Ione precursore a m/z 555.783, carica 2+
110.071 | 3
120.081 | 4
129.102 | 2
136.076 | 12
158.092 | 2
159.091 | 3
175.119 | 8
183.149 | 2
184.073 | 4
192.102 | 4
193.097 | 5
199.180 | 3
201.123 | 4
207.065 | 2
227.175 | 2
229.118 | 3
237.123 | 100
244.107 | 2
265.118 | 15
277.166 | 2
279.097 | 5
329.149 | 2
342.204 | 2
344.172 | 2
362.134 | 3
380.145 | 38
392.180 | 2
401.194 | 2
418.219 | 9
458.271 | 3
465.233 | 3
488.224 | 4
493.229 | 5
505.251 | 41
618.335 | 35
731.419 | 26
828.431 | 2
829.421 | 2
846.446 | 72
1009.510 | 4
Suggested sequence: TYDLISGWR
Match probability: 99%
Modified residues: none | Formula: C51H75N13O15 | Matched intensity: 93% | Bond coverage: 7 of 8 | Protein match: Mitogen-activated protein kinase (A0A0F7SIF7) | Residues: 300-308 | Organism: Phaffia rhodozyma | Precursor neutral mass: 1109.551 Da | Stretches of unproven order: G7-W8
Peaks accounted for: 136.076 (immonium Y) | 158.092 (y1-NH3) | 159.091 (immonium W) | 175.119 (y1) | 199.180 (internal-LI-CO) | 201.123 (internal-IS) | 227.175 (internal-LI) | 229.118 (internal-DL) | 237.123 (a2) | 244.107 (internal-GW) | 265.118 (b2) | 279.097 (internal-YD) | 342.204 (internal-DLI) | 344.172 (y2-NH3) | 362.134 (b3-H2O) | 380.145 (b3) | 392.180 (internal-YDL) | 401.194 (y3-NH3) | 418.219 (y3) | 465.233 (a4) | 488.224 (y4-NH3) | 493.229 (b4) | 505.251 (y4) | 618.335 (y5) | 731.419 (y6) | 828.431 (y7-H2O) | 829.421 (y7-NH3) | 846.446 (y7) | 1009.510 (y8)

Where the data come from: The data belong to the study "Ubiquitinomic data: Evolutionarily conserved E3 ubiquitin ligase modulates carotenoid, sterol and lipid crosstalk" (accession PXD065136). The sample analysed here came from Phaffia rhodozyma. Sample details: strain: CBS 6938; material: cells; time: 12 h culture; extract: K-ε-GG ubiquitin remnant peptide enrichment. Protease for the digest: trypsin. Spectra were recorded on Q Exactive HF-X using HCD fragmentation.